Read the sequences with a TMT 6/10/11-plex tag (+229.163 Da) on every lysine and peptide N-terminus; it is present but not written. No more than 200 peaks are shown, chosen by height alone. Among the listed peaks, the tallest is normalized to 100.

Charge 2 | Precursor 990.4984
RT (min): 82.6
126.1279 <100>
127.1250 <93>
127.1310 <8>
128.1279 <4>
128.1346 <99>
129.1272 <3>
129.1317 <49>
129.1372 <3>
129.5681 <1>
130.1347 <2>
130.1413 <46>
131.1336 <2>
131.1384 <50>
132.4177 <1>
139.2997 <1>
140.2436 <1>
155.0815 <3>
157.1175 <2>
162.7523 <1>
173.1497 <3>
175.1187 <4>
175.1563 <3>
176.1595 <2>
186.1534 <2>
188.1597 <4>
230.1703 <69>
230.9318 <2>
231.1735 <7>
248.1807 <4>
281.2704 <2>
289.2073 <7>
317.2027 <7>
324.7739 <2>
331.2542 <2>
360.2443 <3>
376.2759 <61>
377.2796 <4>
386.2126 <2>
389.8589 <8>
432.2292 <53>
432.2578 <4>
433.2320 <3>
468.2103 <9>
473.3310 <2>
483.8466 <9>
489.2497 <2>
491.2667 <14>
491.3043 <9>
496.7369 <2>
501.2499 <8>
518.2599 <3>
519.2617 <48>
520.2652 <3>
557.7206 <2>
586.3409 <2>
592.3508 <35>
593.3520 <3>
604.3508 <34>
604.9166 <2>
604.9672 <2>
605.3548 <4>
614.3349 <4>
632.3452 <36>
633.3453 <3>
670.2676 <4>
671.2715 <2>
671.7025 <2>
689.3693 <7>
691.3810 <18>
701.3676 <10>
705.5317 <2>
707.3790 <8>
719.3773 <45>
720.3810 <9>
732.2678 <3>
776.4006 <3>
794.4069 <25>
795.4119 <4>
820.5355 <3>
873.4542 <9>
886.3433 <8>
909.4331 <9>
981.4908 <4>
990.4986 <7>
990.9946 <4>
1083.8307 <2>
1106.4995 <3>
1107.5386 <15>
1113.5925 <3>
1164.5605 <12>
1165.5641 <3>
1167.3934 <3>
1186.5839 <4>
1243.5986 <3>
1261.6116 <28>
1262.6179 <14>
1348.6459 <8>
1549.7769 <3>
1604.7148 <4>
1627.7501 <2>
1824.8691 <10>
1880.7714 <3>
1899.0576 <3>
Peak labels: y1 +K = 376.2759; y2 +D = 491.3043; y3 +T = 592.3508; y4 +D = 707.3790; y5 +S = 794.4069; y6 +D = 909.4331; y8 +PT = 1107.5386; y9 +G = 1164.5605; y10 +P = 1261.6116; y11 +S = 1348.6459; b1 +S = 317.2027; b2 +D = 432.2292; b3 +S = 519.2617; b4 +L = 632.3452; b5 +S = 719.3773; b7 +PG = 873.4542; b10 +PTD = 1186.5839; b14 = 1604.7148; y4-H2O = 689.3693; y5-H2O = 776.4006; y7-H2O(2+) = 496.7369; y10-H2O = 1243.5986; b3-H2O = 501.2499; b4-H2O = 614.3349; b5-H2O = 701.3676; a1 = 289.2073; a3 = 491.2667; a4 = 604.3508; a5 = 691.3810; precursor-H2O(2+) = 981.4908; precursor(2+) = 990.4986; int. PG = 155.0815; int. PGPTD = 468.2103; cleaved tag = 230.1703; tag reporter = 126.1279; tag reporter = 127.1250; tag reporter = 127.1310; tag reporter = 128.1279; tag reporter = 128.1346; tag reporter = 129.1272; tag reporter = 129.1317; tag reporter = 129.1372; tag reporter = 130.1347; tag reporter = 130.1413; tag reporter = 131.1336; tag reporter = 131.1384; cleaved tag 13C = 231.1735; y1 13C = 377.2796; b2 13C = 433.2320; b3 13C = 520.2652; y3 13C = 593.3520; a4 13C = 605.3548; b4 13C = 633.3453; b5 13C = 720.3810; y5 13C = 795.4119; precursor(2+) 13C = 990.9946; y9 13C = 1165.5641; y10 13C = 1262.6179
Best hit: SDSLSPGPTDSDTDK - 0.99
PTMs: only the fixed ones
Molecular formula: C76[13C]8H136N18[15N]2O34
Calculated mass: 1978.9737 Da
Cleavages seen: 13 of 14
Order taken from the database: P8-T9

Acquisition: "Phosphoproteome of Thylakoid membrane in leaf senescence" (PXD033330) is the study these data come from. Sample species: Arabidopsis thaliana. Conditions of this sample: material: leaf thylakoid membrane; extract: phosphopeptides (Fe3+-NTA IMAC enrichment); fraction: 03. The digestion used trypsin. Mass spectrometer used: Q Exactive.